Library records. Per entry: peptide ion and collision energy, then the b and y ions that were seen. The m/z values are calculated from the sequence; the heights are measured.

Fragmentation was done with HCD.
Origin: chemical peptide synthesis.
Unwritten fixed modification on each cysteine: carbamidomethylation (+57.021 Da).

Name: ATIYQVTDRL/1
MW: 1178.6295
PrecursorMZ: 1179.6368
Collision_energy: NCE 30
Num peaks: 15
173.092 22 b2
286.176 66 b3
288.203 999 y2
403.230 44 y3
449.239 88 b4
504.278 66 y4
577.298 121 b5
603.346 44 y5
676.366 77 b6
731.405 44 y6
777.414 33 b7
892.441 11 b8
894.468 33 y7
1007.552 22 y8
1048.542 198 b9

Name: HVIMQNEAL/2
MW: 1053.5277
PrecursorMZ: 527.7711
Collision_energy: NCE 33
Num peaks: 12
132.102 819 y1
203.139 539 y2
237.135 659 b2
305.163 170 b5(2+)
350.219 949 b3
362.184 150 b6(2+)
426.705 310 b7(2+)
481.259 939 b4
609.318 939 b5
723.361 999 b6
852.403 609 b7
923.440 220 b8

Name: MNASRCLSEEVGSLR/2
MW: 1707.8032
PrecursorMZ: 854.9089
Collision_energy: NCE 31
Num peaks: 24
175.119 938 y1
246.091 449 b2
288.203 102 y2
317.128 204 b3
432.257 347 y4
531.325 816 y5
560.261 387 b5
589.750 326 b10(2+)
653.333 122 y11(2+)
660.367 530 y6
667.795 82 b12(2+)
696.849 82 y12(2+)
732.367 163 y13(2+)
789.410 245 y7
833.376 122 b7
876.442 652 y8
989.526 245 y9
1049.450 530 b9
1149.557 775 y10
1178.493 999 b10
1277.561 408 b11
1334.583 184 b12
1421.615 204 b13
1534.699 367 b14

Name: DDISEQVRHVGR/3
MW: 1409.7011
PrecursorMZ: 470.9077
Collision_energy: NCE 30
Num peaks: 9
175.119 30 y1
231.061 80 b2
362.222 10 y6(2+)
426.252 60 y7(2+)
468.268 20 y4
490.773 130 y8(2+)
534.289 999 y9(2+)
590.831 400 y10(2+)
648.344 40 y11(2+)